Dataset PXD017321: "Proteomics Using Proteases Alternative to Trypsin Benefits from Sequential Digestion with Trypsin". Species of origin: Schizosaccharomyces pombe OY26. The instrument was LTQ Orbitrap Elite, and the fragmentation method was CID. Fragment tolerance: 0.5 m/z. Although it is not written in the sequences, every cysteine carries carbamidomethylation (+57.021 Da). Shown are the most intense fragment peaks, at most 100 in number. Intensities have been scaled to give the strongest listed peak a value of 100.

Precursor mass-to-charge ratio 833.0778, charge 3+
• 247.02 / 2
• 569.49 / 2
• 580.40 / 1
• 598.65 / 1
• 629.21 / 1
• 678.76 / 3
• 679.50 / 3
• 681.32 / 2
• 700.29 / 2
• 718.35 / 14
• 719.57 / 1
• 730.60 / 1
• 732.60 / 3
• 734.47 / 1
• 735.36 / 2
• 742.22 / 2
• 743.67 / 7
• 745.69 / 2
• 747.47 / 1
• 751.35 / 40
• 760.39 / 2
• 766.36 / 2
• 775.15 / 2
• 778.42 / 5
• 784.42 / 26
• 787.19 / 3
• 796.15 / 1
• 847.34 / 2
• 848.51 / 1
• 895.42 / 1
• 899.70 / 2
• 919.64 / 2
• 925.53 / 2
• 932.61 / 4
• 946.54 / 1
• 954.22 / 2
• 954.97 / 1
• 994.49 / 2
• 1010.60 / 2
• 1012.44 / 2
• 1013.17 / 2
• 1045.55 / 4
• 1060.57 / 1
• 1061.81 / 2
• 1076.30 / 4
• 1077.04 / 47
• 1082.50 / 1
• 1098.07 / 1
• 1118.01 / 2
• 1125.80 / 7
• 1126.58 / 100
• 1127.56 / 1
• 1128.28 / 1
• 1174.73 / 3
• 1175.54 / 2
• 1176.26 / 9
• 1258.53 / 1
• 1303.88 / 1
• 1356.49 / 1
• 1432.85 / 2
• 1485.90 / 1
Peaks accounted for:
| m/z | ion |
|---|---|
| 751.35 | b20³⁺ |
| 784.42 | b21³⁺ |
| 718.35 | b19³⁺ |
| 743.67 | b13²⁺ |
| 932.61 | y16-H2O²⁺ |
| 787.19 | b14²⁺ |
| 678.76 | b12²⁺ |
| 899.70 | b16²⁺ |
| 925.53 | y8 |
Matches:
1. DARGSEINWDLVESPKPEQVVE: 0.90
Modified residues: none
Theoretical neutral mass: 2496.2132 Da
Precursor error: -0.7 ppm
Bond coverage: 7 of 21
Species: Schizosaccharomyces pombe
Observed mass: 2496.212 Da